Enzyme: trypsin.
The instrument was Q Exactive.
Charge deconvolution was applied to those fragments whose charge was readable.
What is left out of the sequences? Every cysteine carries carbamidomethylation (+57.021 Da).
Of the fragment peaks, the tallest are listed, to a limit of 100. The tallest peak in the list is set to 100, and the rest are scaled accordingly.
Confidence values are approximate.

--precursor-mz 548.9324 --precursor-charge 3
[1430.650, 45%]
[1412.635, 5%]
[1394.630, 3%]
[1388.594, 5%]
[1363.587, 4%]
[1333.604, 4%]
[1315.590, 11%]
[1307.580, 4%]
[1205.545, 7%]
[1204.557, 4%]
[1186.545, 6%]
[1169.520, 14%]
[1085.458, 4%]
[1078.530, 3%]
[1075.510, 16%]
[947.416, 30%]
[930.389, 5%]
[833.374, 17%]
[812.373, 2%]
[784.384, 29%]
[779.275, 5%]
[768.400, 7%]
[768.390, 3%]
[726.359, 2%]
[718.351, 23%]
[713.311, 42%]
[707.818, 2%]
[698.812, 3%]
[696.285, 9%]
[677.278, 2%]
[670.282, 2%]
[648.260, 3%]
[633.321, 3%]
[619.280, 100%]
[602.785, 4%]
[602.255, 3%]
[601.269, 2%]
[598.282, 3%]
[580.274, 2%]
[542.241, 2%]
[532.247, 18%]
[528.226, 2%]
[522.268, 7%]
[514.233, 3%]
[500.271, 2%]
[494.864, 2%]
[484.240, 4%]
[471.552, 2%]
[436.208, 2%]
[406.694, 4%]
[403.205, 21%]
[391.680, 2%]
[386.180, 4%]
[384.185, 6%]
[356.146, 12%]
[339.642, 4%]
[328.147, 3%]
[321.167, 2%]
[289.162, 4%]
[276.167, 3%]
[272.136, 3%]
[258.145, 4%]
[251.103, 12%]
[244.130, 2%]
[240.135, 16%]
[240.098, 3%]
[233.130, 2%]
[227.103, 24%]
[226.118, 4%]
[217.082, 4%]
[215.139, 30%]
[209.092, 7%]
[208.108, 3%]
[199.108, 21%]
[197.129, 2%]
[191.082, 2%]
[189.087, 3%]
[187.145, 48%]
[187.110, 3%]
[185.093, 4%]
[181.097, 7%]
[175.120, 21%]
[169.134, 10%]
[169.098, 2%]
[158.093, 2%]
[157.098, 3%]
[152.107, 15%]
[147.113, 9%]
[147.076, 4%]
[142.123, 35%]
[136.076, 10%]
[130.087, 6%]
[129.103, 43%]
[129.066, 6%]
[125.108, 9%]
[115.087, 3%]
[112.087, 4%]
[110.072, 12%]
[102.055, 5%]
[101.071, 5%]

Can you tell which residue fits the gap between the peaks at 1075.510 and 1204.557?
Spacing 129.047 -> glutamate (E), residue mass 129.043.

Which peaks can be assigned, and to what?
102.055,imm. E
112.087,imm. R-NH3
158.093,y1-NH3
169.098,internal-VS-H2O
175.120,y1
181.097,internal-TP-H2O
187.110,internal-VS
187.145,a2
189.087,internal-SE-CO
197.129,b2-H2O
199.108,internal-TP
209.092,internal-PE-H2O
215.139,b2
217.082,internal-SE
227.103,internal-PE
240.135,internal-EK-H2O
258.145,internal-EK
272.136,y2-NH3
289.162,y2
356.146,internal-PEE
386.180,y3-NH3
403.205,y3
484.240,internal-PEEK
514.233,y4-H2O
532.247,y4
598.282,internal-PEEKN
601.269,y5-H2O
602.255,y5-NH3
602.785,y10++
619.280,y5
713.311,internal-PEEKND
718.351,y6
833.374,y7
930.389,y8-NH3
947.416,y8
1075.510,y9
1186.545,y10-H2O
1204.557,y10
1315.590,y11-H2O
1333.604,y11
1412.635,y12-H2O
1430.650,y12

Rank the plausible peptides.
LTPEEKNDVSENNR - very high, 99%